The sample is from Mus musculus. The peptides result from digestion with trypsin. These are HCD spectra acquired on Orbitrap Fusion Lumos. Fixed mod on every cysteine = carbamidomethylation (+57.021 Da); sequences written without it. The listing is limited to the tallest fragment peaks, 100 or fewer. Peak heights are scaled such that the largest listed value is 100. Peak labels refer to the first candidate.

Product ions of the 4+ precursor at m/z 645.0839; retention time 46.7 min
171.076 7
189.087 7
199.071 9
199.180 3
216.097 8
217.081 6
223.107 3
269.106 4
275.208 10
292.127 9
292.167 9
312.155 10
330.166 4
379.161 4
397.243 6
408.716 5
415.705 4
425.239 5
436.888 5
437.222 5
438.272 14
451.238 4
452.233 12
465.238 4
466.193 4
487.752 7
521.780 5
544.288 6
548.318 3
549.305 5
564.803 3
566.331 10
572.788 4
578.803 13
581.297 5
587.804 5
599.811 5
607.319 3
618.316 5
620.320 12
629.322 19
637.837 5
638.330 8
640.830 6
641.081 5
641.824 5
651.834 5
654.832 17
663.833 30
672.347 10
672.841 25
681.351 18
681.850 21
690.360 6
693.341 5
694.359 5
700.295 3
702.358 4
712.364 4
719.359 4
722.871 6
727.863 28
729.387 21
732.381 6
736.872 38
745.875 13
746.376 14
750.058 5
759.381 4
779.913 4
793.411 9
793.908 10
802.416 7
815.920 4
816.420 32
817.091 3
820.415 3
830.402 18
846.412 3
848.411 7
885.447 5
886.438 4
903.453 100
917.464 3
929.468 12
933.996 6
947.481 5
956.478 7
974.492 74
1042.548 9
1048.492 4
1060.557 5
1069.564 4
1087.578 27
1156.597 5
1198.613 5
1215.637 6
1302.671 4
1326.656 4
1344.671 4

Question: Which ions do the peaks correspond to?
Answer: 189.087 -> a2 | 199.071 -> b2-H2O | 216.097 -> int(NT) | 217.081 -> b2 | 269.106 -> int(MH) | 275.208 -> y2 | 292.127 -> int(YQ) | 292.167 -> int(YK) | 312.155 -> b3-H2O | 330.166 -> b3 | 379.161 -> int(SYQ) | 408.716 -> y6²⁺ | 415.705 -> b7-H2O²⁺ | 425.239 -> b4-H2O | 438.272 -> y3 | 452.233 -> y7²⁺ | 465.238 -> b8-H2O²⁺ | 466.193 -> int(SSYQ) | 487.752 -> y8²⁺ | 521.780 -> b9-H2O²⁺ | 544.288 -> y9²⁺ | 548.318 -> y4-H2O | 549.305 -> y4-NH3 | 566.331 -> y4 | 578.803 -> b10-H2O²⁺ | 587.804 -> b10²⁺ | 599.811 -> y10-NH3²⁺ | 629.322 -> b11-H2O²⁺ | 638.330 -> b11²⁺ | 640.830 -> parent-NH3⁴⁺ | 641.081 -> parent-NH3⁴⁺ M+1 | 651.834 -> y11²⁺ | 672.841 -> b12-H2O²⁺ | 681.850 -> b12²⁺ | 693.341 -> b6-H2O | 702.358 -> y12²⁺ | 712.364 -> y18³⁺ | 729.387 -> y5 | 736.872 -> b13-H2O²⁺ | 745.875 -> b13²⁺ | 746.376 -> b13²⁺ M+1 | 750.058 -> y19³⁺ | 759.381 -> y13²⁺ | 793.411 -> b14-H2O²⁺ | 793.908 -> b14-NH3²⁺ | 802.416 -> b14²⁺ | 815.920 -> y14²⁺ | 816.420 -> y6 | 820.415 -> a7 | 830.402 -> b7-H2O | 848.411 -> b7 | 885.447 -> y7-H2O | 886.438 -> y7-NH3 | 903.453 -> y7 | 929.468 -> b8-H2O | 933.996 -> y16²⁺ | 947.481 -> b8 | 956.478 -> y8-H2O | 974.492 -> y8 | 1042.548 -> b9-H2O | 1060.557 -> b9 | 1069.564 -> y9-H2O | 1087.578 -> y9 | 1156.597 -> b10-H2O | 1198.613 -> y10-NH3 | 1215.637 -> y10 | 1302.671 -> y11 | 1344.671 -> b12-H2O

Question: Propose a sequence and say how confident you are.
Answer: ESLIMHHVLNTSQLASSYQYKK - 0.99

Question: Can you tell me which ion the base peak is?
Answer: Assignment for m/z 903.453: y7, i.e. the last 7 residues (SSYQYKK), charge 1+.

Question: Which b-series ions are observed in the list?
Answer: b2, b3, b7, b8, b9, b10, b11, b12, b13 and b14.

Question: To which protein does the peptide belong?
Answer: Nebulin (Neb, A0A571BF58), residues 6607 to 6628; it is shared, with other genes numbering 1.

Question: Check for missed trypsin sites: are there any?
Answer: Cleavage was missed after K21, for a total of 1.